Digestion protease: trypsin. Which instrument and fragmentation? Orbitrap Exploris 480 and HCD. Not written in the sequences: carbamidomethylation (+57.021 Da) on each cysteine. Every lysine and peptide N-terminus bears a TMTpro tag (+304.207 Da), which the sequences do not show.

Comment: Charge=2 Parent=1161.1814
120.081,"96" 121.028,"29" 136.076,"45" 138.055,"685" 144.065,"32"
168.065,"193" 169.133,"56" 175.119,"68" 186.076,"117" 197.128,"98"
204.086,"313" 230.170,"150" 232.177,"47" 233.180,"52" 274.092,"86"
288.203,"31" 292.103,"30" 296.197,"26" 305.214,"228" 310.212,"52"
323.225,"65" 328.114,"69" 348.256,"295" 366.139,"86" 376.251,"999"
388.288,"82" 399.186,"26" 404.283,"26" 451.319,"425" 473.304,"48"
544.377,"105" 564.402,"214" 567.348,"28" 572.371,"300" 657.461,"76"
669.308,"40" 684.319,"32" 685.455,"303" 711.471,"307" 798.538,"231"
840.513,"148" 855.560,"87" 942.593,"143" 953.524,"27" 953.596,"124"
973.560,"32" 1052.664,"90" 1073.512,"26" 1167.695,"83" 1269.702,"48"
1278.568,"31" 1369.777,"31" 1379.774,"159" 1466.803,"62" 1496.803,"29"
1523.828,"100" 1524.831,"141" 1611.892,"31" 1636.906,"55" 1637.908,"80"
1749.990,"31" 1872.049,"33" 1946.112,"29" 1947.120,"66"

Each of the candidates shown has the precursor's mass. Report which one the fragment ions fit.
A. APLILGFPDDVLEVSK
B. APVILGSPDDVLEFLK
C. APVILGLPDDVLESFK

APVILGSPDDVLEFLK, option B.

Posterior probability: 99%
Fragment matches:
mz,ion
451.32,y1
564.40,y2
711.47,y3
840.51,y4
953.60,y5
1052.66,y6
1167.70,y7
1379.77,y9
1466.80,y10
1523.83,y11
1636.91,y12
1749.99,y13
1946.11,y15
973.56,y15(2+)
376.25,b1
473.30,b2
572.37,b3
685.46,b4
798.54,b5
855.56,b6
942.59,b7
1269.70,b10
348.26,a1
544.38,a3
657.46,a4
169.13,internal PV-CO
197.13,internal PV
310.21,internal PVI
328.11,internal PDD
567.35,internal PVILGS
669.31,internal PDDVLE
120.08,imm(F)
305.21,whole tag
1524.83,y11 13C
1637.91,y12 13C
1947.12,y15 13C